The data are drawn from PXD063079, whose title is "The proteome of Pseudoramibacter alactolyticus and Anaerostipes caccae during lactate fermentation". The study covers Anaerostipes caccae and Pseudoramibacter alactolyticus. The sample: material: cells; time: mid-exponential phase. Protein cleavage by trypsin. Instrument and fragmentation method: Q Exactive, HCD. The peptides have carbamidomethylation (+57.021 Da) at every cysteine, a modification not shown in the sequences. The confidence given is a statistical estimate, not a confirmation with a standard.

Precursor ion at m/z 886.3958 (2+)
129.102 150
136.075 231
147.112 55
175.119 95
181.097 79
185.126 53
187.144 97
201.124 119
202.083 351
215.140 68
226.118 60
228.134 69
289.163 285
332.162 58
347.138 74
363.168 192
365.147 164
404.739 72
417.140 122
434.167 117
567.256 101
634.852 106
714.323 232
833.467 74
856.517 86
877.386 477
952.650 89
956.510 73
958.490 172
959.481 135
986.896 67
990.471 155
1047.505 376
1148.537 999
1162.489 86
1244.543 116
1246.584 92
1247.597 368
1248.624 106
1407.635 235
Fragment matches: y_1 at 175.12, y_2 at 289.16, y_4 at 567.26, y_5 at 714.32, y_6 at 877.39, y_7 at 990.47, y_9 at 1148.54, y_10 at 1247.60, y_11 at 1407.64, b_2 at 202.08, b_3 at 365.15, b_3-H2O at 347.14, int(VT) at 201.12, Imm-Y at 136.08
Proposed sequence: SNYCVTGLYFYDNR, probability 0.99
Calculated monoisotopic mass: 1770.7672 Da
Mass error: +5.6 ppm
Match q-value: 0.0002
Protein match: Glucose-1-phosphate thymidylyltransferase (rfbA, B0MHD0)
Protein's organism: Anaerostipes caccae
Neutral mass: 1770.777 Da